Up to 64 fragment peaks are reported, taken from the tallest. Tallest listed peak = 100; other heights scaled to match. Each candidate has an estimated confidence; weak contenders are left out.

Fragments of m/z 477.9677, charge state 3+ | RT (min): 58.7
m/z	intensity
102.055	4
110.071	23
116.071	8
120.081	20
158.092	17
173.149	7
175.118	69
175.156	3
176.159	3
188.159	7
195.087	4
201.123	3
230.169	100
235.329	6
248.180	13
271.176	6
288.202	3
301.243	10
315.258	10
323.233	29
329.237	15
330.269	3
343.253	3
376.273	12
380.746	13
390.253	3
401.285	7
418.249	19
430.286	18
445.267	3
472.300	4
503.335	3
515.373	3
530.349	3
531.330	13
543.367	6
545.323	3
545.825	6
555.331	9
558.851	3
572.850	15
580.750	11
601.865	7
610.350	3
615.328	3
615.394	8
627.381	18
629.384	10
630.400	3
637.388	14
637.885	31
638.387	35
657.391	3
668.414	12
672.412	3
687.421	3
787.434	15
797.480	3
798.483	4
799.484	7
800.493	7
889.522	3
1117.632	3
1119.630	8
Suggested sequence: (+229.16)-LSIEDK(+229.16)IR - confident
Mass error: -3.5 ppm
Intensity explained: 45%
Bond coverage: 7 of 7
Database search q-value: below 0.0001
Protein: C-1-tetrahydrofolate synthase, cytoplasmic (Mthfd1, Q922D8)
Protein's organism: Mus musculus
Neutral mass: 1430.881 Da
Residues whose order the peaks leave open: none
Assignments:
102.055	4	imm. E
110.071	23	n/a
116.071	8	n/a
120.081	20	n/a
158.092	17	y1-NH3
173.149	7	n/a
175.118	69	y1
175.156	3	n/a
176.159	3	n/a
188.159	7	n/a
195.087	4	n/a
201.123	3	n/a
230.169	100	intact tag
235.329	6	n/a
248.180	13	n/a
271.176	6	y2-NH3
288.202	3	y2
301.243	10	n/a
315.258	10	a1
323.233	29	y3++
329.237	15	n/a
330.269	3	n/a
343.253	3	b1
376.273	12	n/a
380.746	13	y4++
390.253	3	n/a
401.285	7	n/a
418.249	19	n/a
430.286	18	b2
445.267	3	y5++
472.300	4	n/a
503.335	3	n/a
515.373	3	a3
530.349	3	n/a
531.330	13	n/a
543.367	6	b3
545.323	3	y7++
545.825	6	n/a
555.331	9	n/a
558.851	3	n/a
572.850	15	b6++
580.750	11	n/a
601.865	7	n/a
610.350	3	n/a
615.328	3	n/a
615.394	8	n/a
627.381	18	n/a
629.384	10	n/a
630.400	3	n/a
637.388	14	n/a
637.885	31	n/a
638.387	35	n/a
657.391	3	n/a
668.414	12	n/a
672.412	3	b4
687.421	3	n/a
787.434	15	b5
797.480	3	n/a
798.483	4	n/a
799.484	7	n/a
800.493	7	n/a
889.522	3	y5
1117.632	3	n/a
1119.630	8	n/a

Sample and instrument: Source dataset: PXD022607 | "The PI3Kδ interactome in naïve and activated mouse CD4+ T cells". In terms of species, the sample is from Mus musculus. Experimental condition: material: CD4+ T cell blasts; extract: streptavidin affinity purification; mixed: p110δ-AviTag vs control pull-down, unstimulated vs TCR-stimulated. Digested with trypsin. Mass spectrometer: Q Exactive Plus. Fragmentation method: HCD.